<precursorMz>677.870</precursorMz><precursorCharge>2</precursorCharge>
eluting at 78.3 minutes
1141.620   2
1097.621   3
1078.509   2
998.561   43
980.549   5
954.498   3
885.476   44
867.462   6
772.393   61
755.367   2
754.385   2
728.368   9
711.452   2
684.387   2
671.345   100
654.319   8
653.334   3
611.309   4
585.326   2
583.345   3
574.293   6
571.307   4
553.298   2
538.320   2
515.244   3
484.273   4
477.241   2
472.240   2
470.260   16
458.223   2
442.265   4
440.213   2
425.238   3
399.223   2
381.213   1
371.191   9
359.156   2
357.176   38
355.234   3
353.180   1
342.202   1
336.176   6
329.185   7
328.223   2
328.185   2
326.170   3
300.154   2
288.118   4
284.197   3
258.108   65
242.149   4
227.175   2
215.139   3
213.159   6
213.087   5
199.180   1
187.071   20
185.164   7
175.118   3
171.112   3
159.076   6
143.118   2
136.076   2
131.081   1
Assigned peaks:
mz,ion
175.118,y1
477.241,y5
574.293,y6
671.345,y7
336.176,y7(2+)
772.393,y8
885.476,y9
998.561,y10
1097.621,y11
187.071,b2
258.108,b3
357.176,b4
470.260,b5
583.345,b6
684.387,b7
653.334,y7-18
654.319,y7-17
754.385,y8-18
755.367,y8-17
867.462,y9-18
980.549,y10-18
159.076,a2
442.265,a5
143.118,int. AV-28
171.112,int. AV
185.164,int. VL-28
199.180,int. LL-28
213.159,int. VL
215.139,int. LT
227.175,int. LL
242.149,int. AAV
284.197,int. AVL
328.223,int. LLT
353.180,int. PPSA
355.234,int. AAVL
440.213,int. PPSAS
Top hit: DAAVLLTPPSASGR (very strong, 99%)
PTMs: none; Calculated monoisotopic mass: 1353.7252 Da; Taxon: Chlamydomonas reinhardtii; Neutral mass: 1353.725 Da

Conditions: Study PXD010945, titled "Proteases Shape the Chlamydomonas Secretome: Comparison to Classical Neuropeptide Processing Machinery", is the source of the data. The sample originates from Chlamydomonas reinhardtii. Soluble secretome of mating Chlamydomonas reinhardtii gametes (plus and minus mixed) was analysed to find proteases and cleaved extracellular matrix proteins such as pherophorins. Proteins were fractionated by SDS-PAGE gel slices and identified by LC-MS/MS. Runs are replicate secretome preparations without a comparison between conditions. Conditions of this sample: material: soluble secretome of mating gametes; extract: SDS-PAGE gel slice, tryptic digest. Digestion protease: trypsin. The mass spectrometer used for acquisition was Orbitrap Fusion.